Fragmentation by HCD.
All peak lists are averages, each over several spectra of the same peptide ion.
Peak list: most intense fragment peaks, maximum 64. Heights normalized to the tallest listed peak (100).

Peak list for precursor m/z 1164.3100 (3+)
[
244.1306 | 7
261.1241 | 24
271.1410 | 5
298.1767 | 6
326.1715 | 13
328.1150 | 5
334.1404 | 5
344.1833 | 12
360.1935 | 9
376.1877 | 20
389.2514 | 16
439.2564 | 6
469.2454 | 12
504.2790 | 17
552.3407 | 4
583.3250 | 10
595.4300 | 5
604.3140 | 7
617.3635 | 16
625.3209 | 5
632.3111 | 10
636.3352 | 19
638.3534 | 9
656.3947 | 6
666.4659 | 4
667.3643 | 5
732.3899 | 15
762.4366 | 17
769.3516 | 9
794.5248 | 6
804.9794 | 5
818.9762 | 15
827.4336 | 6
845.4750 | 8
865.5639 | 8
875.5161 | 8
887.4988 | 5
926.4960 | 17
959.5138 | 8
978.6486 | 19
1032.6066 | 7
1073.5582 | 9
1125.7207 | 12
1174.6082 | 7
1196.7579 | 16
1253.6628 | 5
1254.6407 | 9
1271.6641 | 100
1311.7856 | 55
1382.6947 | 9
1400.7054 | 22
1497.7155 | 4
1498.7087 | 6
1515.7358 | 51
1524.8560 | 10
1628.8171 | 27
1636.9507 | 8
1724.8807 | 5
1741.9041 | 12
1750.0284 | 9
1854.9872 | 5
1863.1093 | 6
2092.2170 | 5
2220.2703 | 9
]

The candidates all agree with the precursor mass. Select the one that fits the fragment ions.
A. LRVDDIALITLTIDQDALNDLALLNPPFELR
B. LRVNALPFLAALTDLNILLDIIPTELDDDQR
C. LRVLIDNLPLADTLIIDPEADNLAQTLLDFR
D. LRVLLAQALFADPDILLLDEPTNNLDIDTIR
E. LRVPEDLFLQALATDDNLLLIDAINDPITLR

Option D. Totals of matched b and y ions: 1 for A, 1 for B, 1 for C, 31 for D and 2 for E.

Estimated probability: 99%
Fragment matches:
* 244.13 = y4-NH3++
* 271.14 = int. AQA
* 326.17 = int. PDI
* 328.12 = int. DPD
* 334.14 = int. FAD
* 389.25 = y3
* 439.26 = int. PDIL
* 504.28 = y4
* 552.34 = int. PDILL
* 595.43 = b5
* 617.36 = y5
* 636.34 = y11++
* 656.39 = b12++
* 666.47 = b6
* 732.39 = y6
* 762.44 = b14++
* 794.52 = b7
* 818.98 = b15++
* 845.48 = y7
* 865.56 = b8
* 875.52 = b16++
* 959.51 = y8
* 978.65 = b9
* 1073.56 = y9
* 1125.72 = b10
* 1174.61 = y10
* 1196.76 = b11
* 1253.66 = y11-H2O
* 1254.64 = y11-NH3
* 1271.66 = y11
* 1311.79 = b12
* 1382.69 = y12-H2O
* 1400.71 = y12
* 1497.72 = y13-H2O
* 1498.71 = y13-NH3
* 1515.74 = y13
* 1628.82 = y14
* 1636.95 = b15
* 1724.88 = y15-NH3
* 1741.90 = y15
* 1750.03 = b16
* 1854.99 = y16
* 1863.11 = b17
* 2220.27 = b20